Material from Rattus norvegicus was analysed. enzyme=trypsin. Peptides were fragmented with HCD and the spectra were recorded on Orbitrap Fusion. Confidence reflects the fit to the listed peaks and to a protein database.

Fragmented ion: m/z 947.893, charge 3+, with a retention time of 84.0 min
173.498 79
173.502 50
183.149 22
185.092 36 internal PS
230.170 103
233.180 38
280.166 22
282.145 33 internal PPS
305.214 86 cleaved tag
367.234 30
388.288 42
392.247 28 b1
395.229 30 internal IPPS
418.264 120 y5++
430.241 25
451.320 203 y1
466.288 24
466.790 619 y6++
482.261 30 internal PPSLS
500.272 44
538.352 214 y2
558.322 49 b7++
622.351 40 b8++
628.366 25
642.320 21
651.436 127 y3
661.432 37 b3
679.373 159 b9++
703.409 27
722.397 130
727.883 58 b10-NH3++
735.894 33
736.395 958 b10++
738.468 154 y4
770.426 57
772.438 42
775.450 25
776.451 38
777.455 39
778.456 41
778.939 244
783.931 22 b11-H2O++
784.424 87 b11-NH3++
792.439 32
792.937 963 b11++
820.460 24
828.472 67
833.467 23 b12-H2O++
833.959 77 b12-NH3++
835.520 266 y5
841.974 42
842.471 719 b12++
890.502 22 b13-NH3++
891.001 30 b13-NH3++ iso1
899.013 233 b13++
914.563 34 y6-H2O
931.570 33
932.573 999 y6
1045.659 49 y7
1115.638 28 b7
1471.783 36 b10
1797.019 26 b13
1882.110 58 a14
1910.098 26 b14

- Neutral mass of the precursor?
  Take the m/z, subtract 1.00728, multiply what remains by 3, and you get 2840.657 Da.

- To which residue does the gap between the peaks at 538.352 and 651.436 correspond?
  A residue mass of 113.084, that of leucine or isoleucine (L/I), matches the observed gap of 113.084.

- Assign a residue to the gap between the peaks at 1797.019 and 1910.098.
  A gap of 113.079 fits leucine or isoleucine (L/I), residue mass 113.084.

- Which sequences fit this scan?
  (+304.21)-SLRPEVEQNNLVLIPPSLSK(+304.21) (secure)

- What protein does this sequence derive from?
  Tyrosine-protein kinase receptor (Igf1r, A0ABK0L974), residues 1095 to 1114.

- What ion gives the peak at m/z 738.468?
  The ion at m/z 738.468 is y4, corresponding to the last 4 residues (SLSK), charge 1+.

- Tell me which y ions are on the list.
  y1, y2, y3, y4, y5, y6 and y7.

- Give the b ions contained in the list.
  b1, b3, b7, b8, b9, b10, b11, b12, b13 and b14.